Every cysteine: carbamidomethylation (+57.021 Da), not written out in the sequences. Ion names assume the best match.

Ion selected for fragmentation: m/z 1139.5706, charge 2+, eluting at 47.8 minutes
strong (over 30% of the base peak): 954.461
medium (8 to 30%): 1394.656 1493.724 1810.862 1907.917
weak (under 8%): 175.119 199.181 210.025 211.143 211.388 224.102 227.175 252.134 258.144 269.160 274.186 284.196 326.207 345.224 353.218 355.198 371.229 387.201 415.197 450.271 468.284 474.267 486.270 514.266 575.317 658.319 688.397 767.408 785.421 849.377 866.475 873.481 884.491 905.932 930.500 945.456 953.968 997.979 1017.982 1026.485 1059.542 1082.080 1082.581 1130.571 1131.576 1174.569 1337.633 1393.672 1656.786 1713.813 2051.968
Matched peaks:
mz,ion
175.119,y1
274.186,y2
345.224,y3
474.267,y4
575.317,y5
688.397,y6
873.481,y8
930.500,y9
1059.542,y10
1174.569,y11
1337.633,y12
1394.656,y13
1493.724,y14
1656.786,y15
1713.813,y16
1810.862,y17
905.932,y17++
1907.917,y18
954.461,y18++
997.979,y19++
2051.968,y20
1026.485,y20++
227.175,b2
284.196,b3
371.229,b4
468.284,b5
785.421,b8
884.491,b9
945.456,y18-H2O++
1017.982,y20-NH3++
353.218,b4-H2O
450.271,b5-H2O
767.408,b8-H2O
866.475,b9-H2O
199.181,a2
1130.571,parent-H2O++
252.134,internal PPG
258.144,internal IGS
355.198,internal IGSP
415.197,internal PPGY
514.266,internal PPGYV
Possible identities:
1. LIGSPPGYVGYN(deam)EGGQLTEAVR	0.99
PTMs: deamidation on N12
Calculated mass: 2277.1277 Da
Precursor mass error: -0.5 ppm
Matched intensity: 90%
From protein: ATP-dependent Clp protease regulatory subunit (clpC, Q55662)
Residues: 586-607
Measured neutral mass: 2277.127 Da
Order not fixed by the main ion series: G15-Q16

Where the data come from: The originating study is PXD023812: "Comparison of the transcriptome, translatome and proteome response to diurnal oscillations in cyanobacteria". The biological source of the sample is Synechocystis sp. PCC 6803 substr. GT-I. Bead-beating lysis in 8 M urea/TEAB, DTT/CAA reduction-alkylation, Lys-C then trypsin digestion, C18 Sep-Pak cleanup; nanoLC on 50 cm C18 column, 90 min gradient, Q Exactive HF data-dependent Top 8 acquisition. The peptides result from digestion with trypsin. The instrument in this experiment was Q Exactive HF; ions were fragmented by HCD.